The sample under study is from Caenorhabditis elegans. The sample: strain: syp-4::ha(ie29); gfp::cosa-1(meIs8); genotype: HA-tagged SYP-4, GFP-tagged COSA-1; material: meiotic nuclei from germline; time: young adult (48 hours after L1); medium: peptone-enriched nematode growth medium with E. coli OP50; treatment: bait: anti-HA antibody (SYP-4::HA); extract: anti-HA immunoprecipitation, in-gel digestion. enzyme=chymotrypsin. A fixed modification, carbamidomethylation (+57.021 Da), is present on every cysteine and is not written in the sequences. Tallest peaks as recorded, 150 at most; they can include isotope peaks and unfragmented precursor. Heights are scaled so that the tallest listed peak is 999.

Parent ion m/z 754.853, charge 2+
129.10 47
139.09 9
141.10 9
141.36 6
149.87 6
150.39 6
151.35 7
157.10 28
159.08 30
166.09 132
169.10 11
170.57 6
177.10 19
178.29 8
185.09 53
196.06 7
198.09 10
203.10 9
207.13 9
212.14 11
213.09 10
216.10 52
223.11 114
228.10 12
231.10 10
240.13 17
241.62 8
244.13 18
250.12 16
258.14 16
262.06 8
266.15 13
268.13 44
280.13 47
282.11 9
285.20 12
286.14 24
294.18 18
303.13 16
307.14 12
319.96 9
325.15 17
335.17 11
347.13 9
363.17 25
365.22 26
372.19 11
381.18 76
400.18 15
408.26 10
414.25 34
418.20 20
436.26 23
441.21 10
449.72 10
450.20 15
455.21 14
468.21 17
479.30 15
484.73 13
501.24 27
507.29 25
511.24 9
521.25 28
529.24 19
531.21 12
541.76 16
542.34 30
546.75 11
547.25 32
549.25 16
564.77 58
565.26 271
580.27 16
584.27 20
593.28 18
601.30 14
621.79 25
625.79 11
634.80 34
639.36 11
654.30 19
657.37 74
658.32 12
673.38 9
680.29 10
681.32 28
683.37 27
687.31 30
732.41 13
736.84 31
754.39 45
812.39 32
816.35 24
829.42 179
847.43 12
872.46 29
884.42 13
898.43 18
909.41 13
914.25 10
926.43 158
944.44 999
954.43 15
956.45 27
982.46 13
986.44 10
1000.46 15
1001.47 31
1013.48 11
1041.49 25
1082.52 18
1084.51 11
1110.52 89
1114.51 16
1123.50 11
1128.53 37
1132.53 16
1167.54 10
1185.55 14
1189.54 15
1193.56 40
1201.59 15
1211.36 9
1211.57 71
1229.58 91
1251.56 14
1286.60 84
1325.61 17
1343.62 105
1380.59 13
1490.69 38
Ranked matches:
1) KERKDGDDPSTGGF, 99%
Calculated monoisotopic mass: 1507.6903 Da | Intensity explained: 70% | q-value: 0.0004 | Termini: one end was not made by the enzyme | Residues the ladder does not order: K1-E2, G6-D7
Peak annotations: 166.09: y1 +F, 223.11: y2 +G, 280.13: y3 +G, 381.18: y4 +T, 468.21: y5 +S, 565.26: y6 +P, 680.29: y7 +D, 1251.56: y12, 258.14: b2 +KE, 414.25: b3 +R, 542.34: b4 +K, 657.37: b5 +D, 829.42: b7 +GD, 944.44: b8 +D, 1041.49: b9 +P, 521.25: b9 2+, 1128.53: b10 +S, 564.77: b10 2+, 1229.58: b11 +T, 1286.60: b12 +G, 1343.62: b13 +G, 363.17: y4-H2O, 450.20: y5-H2O, 547.25: y6-H2O, 240.13: b2-H2O, 639.36: b5-H2O, 812.39: b7-NH3, 926.43: b8-H2O, 1110.52: b10-H2O, 1211.57: b11-H2O, 634.80: b12-H2O 2+, 1325.61: b13-H2O, 1201.59: a11, 157.10: int PS-CO, 159.08: int TG, 185.09: int PS, 198.09: int TGG-H2O, 213.09: int DP, 216.10: int TGG, 244.13: int KD, 268.13: int PST-H2O, 285.20: int RK, 286.14: int PST, 303.13: int STGG, 400.18: int PSTGG